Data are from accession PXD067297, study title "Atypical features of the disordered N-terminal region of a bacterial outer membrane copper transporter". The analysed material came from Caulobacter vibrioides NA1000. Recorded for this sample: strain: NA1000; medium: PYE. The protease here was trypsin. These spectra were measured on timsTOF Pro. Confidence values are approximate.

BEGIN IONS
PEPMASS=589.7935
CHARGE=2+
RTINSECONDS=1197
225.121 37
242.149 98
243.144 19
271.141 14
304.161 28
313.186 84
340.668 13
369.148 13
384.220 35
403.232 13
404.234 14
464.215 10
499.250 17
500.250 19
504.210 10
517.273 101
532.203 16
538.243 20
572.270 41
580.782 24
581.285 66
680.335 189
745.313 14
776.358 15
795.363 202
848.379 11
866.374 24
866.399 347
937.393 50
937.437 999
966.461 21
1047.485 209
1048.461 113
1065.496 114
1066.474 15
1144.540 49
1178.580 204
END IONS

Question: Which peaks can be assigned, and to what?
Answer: {"y2": 304.161, "y3": 403.232, "y4": 517.273, "y5": 680.335, "y5^2": 340.668, "y6": 795.363, "y7": 866.399, "y8": 937.437, "y9": 1065.496, "b2": 242.149, "b3": 313.186, "b4": 384.220, "b5": 499.250, "b7": 776.358, "y4-NH3": 500.250, "y7-H2O": 848.379, "y9-H2O": 1047.485, "y9-NH3": 1048.461, "b2-NH3": 225.121, "p-H2O^2": 580.782, "p-NH3^2": 581.285, "p": 1178.580, "QAA internal": 271.141}

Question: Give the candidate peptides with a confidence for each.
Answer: LQAADYNVER - confident

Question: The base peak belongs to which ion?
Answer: The ion observed at m/z 937.437 is y8. It represents the last 8 residues (AADYNVER), charge 1+.

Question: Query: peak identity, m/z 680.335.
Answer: The signal at m/z 680.335 is annotated y5: the last 5 residues (YNVER), charge 1+.

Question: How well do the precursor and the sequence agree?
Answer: Calculated m/z: 589.7937; error: -0.3 ppm.

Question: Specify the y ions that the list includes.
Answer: y2, y3, y4, y5, y6, y7, y8 and y9.